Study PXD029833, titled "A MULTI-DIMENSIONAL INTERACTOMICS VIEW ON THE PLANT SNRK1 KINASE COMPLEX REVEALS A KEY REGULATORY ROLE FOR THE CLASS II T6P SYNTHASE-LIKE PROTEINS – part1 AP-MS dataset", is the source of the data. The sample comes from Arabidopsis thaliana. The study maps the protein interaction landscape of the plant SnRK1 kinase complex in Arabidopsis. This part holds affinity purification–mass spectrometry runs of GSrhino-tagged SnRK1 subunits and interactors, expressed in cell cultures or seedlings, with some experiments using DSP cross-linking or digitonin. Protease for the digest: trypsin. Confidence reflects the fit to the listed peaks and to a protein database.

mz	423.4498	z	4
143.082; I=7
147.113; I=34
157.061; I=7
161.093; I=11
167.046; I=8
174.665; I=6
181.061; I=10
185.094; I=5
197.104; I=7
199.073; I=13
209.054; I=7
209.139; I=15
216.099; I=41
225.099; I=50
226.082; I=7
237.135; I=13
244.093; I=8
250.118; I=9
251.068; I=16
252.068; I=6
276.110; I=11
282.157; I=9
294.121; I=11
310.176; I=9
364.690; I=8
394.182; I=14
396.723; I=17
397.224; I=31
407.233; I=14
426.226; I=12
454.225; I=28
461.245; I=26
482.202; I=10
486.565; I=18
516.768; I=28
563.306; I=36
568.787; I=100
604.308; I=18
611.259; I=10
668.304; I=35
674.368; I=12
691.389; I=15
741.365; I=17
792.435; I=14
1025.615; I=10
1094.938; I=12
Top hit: NESSHSQETQRPYK
Probability: 99%
Calculated monoisotopic mass: 1689.7707 Da; Bond coverage: 9 of 13; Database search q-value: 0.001; Neutral mass: 1689.770 Da; Order not shown by the fragments: N1-E2, S4-H5, S6-Q7, Q10-R11
Fragment annotation: 147.113 is y1 +K; 310.176 is y2 +Y; 407.233 is y3 +P; 691.389 is y5 +QR; 792.435 is y6 +T; 396.723 is y6++; 461.245 is y7++ +E; 568.787 is y9++ +SQ; 454.225 is y11+++ +SH; 244.093 is b2 +NE; 674.368 is y5-NH3; 516.768 is y8-NH3++; 226.082 is b2-H2O; 216.099 is a2; 197.104 is int SH-CO; 225.099 is int SH; 482.202 is int HSQE